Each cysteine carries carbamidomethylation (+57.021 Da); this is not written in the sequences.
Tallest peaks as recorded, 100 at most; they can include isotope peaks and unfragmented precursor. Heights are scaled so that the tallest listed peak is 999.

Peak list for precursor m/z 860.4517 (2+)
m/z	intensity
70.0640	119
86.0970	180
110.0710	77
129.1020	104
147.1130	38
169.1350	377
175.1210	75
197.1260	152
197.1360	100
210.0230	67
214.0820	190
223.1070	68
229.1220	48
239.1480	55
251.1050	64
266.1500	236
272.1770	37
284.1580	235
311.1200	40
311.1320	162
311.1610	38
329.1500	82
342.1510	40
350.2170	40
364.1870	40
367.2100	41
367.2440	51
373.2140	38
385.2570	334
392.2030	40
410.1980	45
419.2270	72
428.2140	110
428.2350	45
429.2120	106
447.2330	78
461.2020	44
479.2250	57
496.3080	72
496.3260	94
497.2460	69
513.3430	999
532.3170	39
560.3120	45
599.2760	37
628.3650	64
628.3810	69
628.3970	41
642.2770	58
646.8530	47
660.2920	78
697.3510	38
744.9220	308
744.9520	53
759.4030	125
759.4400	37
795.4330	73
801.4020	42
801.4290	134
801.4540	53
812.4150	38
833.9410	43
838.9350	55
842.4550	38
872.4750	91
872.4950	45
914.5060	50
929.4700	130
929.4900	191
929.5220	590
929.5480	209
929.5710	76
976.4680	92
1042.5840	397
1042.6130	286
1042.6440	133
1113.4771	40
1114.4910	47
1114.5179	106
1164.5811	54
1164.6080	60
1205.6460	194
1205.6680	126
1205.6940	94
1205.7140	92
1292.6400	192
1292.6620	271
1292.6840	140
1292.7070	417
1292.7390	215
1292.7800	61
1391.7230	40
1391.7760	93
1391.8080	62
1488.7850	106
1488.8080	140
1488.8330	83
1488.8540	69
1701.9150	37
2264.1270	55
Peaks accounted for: 70.0640: Imm-P; 86.0970: Imm-L/I; 129.1020: y1-H2O; 147.1130: y1; 214.0820: b2-H2O; 266.1500: int. PVS-H2O; 284.1580: int. PVS; 311.1320: b3-H2O; 329.1500: b3; 364.1870: int. SYL; 367.2440: int. PLR; 410.1980: b4-H2O; 428.2140: b4; 428.2350: y7-NH3++; 496.3260: y4-NH3; 513.3430: y4; 560.3120: int. PVSYL; 628.3810: y5; 646.8530: y11++; 660.2920: b6-H2O; 744.9220: y13++; 759.4030: y6; 795.4330: y14++; 872.4950: y7; 929.5220: y8; 1042.6130: y9; 1205.6680: y10; 1292.7070: y11; 1391.7760: y12; 1488.8330: y13
Putative peptide: (+43.01)-STPVSYLGLMDPLRK, likely, 80%
Measured neutral mass: 1718.889 Da

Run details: Sample species: Streptomyces globisporus. Streptomyces isolates from the rhizosphere of wild medicinal plants are screened for novel bioactive compounds, with shotgun proteomics used to support discovery and characterization. Isolates were grown in ISP-4 broth for three days and their intracellular proteins were profiled. Sample conditions: material: mycelium; setting: rhizosphere isolate of wild medicinal plants; medium: ISP-4 broth; time: 3 days growth; extract: intracellular proteins, tryptic digest. Protease for the digest: trypsin. The spectra were recorded on TripleTOF 5600.